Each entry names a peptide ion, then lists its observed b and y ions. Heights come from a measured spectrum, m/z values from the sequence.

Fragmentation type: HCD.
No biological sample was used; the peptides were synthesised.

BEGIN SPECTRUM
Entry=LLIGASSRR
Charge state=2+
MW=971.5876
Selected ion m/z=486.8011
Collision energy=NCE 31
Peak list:
373.717:1000 y7++
227.175:910 b2
633.343:690 y6
430.259:620 y8++
746.427:610 y7
175.119:550 y1
798.483:160 b8
317.175:130 y6++
505.284:130 y4
576.321:80 y5
397.281:40 b4
331.220:30 y2
288.664:20 y5++
340.259:20 b3
END SPECTRUM

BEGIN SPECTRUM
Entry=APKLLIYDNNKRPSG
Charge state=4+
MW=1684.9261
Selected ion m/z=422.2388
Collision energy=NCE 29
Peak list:
525.752:1000 y9++
523.360:340 b5
582.294:290 y10++
444.220:250 y8++
538.970:220 y14+++
695.378:200 y12++
410.276:170 b4
386.707:160 y7++
638.836:120 y11++
260.124:100 y3
416.225:100 y4
887.433:90 y8
759.425:80 y13++
544.320:70 y5
772.406:70 y7
506.619:50 y13+++
658.363:50 y6
1050.496:50 y9
297.192:40 b3
169.097:20 b2
329.685:20 y6++
350.837:20 y9+++
636.444:20 b6
1163.580:20 y10
END SPECTRUM

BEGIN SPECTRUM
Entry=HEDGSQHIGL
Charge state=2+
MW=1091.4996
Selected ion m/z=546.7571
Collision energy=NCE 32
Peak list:
396.157:1000 b7++
654.248:730 b6
791.307:280 b7
267.109:190 b2
452.699:150 b8++
481.210:130 b9++
439.266:80 y4
826.405:70 y8
955.448:70 y9
189.123:40 y2
302.207:40 y3
526.189:40 b5
711.378:30 y7
132.102:10 y1
END SPECTRUM

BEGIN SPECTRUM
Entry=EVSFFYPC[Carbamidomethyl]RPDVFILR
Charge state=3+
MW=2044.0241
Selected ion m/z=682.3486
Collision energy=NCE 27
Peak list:
908.964:1000 y14++
636.848:970 y10++
791.914:790 y12++
718.379:650 y11++
865.448:230 y13++
229.118:110 b2
647.424:40 y5
175.119:30 y1
316.150:30 b3
508.306:20 y8++
588.321:20 y9++
859.504:20 y7
END SPECTRUM

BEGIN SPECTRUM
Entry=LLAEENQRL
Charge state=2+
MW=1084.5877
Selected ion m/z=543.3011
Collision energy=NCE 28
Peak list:
859.427:1000 y7
227.175:290 b2
788.390:230 y6
659.347:180 y5
972.511:110 y8
530.305:80 y4
298.213:50 b3
486.759:50 y8++
430.217:30 y7++
288.203:20 y2
416.262:20 y3
477.754:20 b8++
427.255:10 b4
END SPECTRUM

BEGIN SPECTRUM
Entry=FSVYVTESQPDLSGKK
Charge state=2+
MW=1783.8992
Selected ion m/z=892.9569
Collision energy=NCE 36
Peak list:
744.425:1000 y7
1189.606:670 y11
959.516:390 y9
532.345:340 y5
235.108:300 b2
419.261:300 y4
1288.674:230 y12
1088.558:220 y10
334.176:200 b3
332.229:150 y3
1451.738:90 y13
497.239:80 b4
147.113:50 y1
275.208:50 y2
647.372:50 y6
872.484:50 y8
595.307:20 y11++
END SPECTRUM

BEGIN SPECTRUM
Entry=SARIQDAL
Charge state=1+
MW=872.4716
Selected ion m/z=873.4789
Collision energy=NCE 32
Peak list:
671.347:1000 b6
315.178:210 b3
556.320:100 b5
446.225:60 y4
742.384:60 b7
159.076:40 b2
428.262:40 b4
END SPECTRUM

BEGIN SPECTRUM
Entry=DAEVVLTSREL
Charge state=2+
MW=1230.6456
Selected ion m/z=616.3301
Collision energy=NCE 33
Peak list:
316.114:1000 b3
718.409:630 y6
817.478:630 y7
187.071:490 b2
605.325:450 y5
415.182:400 b4
504.278:180 y4
916.546:170 y8
558.817:100 y10++
514.251:90 b5
417.246:50 y3
486.261:50 b9++
132.102:40 y1
1045.589:30 y9
550.783:20 b10++
971.516:20 b9
END SPECTRUM

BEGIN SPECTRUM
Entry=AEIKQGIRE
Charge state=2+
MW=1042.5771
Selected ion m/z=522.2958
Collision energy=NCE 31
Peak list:
602.326:1000 y5
730.421:761 y6
422.256:537 y7++
201.087:478 b2
474.267:448 y4
365.714:343 y6++
843.505:328 y7
448.769:75 b8++
570.325:75 b5
304.162:60 y2
314.171:60 b3
486.777:60 y8++
417.246:45 y3
END SPECTRUM

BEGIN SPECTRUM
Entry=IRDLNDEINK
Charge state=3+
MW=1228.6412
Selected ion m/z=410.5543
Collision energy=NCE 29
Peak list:
261.156:1000 y2
374.240:980 y3
385.219:940 b3
498.303:900 b4
618.309:590 y5
147.113:580 y1
612.346:560 b5
727.373:510 b6
503.282:330 y4
856.416:170 b7
306.677:130 b5++
270.192:110 b2
364.190:110 b6++
193.113:100 b3++
558.786:100 y9++
732.352:90 y6
END SPECTRUM

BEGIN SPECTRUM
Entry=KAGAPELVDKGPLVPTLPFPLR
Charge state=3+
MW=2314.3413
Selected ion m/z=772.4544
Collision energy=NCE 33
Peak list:
940.561:1000 y8
629.377:360 y5
328.198:260 b4
175.119:130 y1
554.293:130 b6
766.446:130 b8
470.784:110 y8++
667.377:100 b7
688.401:100 b14++
881.473:100 b9
1039.630:80 y9
843.509:70 y7
1306.788:70 y12
200.139:60 b2
385.256:60 y3
742.461:60 y6
994.583:50 y18++
1249.767:50 y11
638.867:40 b13++
1009.568:40 b10
315.192:30 y5++
532.324:30 y4
533.798:30 b11++
1066.589:30 b11
257.161:20 b3
288.203:20 y2
371.734:20 y6++
425.251:20 b5
717.945:20 y13++
1058.612:20 y20++
1152.714:20 y10
1375.794:20 b14
END SPECTRUM

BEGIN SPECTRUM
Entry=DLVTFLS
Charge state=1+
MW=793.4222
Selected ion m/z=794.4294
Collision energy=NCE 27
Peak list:
689.387:1000 b6
576.303:772 b5
429.234:526 b4
328.187:474 b3
219.134:438 y2
467.250:421 y4
229.118:368 b2
END SPECTRUM

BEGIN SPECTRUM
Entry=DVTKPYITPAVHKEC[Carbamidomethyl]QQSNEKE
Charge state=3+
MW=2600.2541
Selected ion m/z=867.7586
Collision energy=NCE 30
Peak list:
1079.515:1000 y18++
316.150:190 b3
215.103:180 b2
892.915:150 y15++
842.391:140 y14++
276.155:130 y2
606.273:80 y5
708.812:80 y11++
949.457:60 y16++
1030.989:60 y17++
1151.463:60 y9
519.241:50 y4
1243.621:50 y21++
1279.558:50 y10
725.906:40 b13++
1022.421:40 y8
1143.563:40 y19++
1163.560:40 b20++
1416.617:40 y11
148.060:30 y1
640.283:30 y10++
661.859:30 b12++
758.346:30 y12++
790.428:30 b14++
918.493:30 b8
1086.583:30 b10
1194.087:30 y20++
444.245:20 b4
541.298:20 b5
734.332:20 y6
817.445:20 b7
1099.039:20 b19++
END SPECTRUM

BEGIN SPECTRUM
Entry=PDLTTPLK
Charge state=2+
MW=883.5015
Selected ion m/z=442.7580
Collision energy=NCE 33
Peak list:
357.250:1000 y3
787.456:590 y7
213.087:580 b2
147.113:370 y1
672.429:290 y6
458.297:200 y4
559.345:170 y5
326.171:160 b3
528.266:130 b5
260.197:120 y2
427.219:40 b4
625.319:20 b6
END SPECTRUM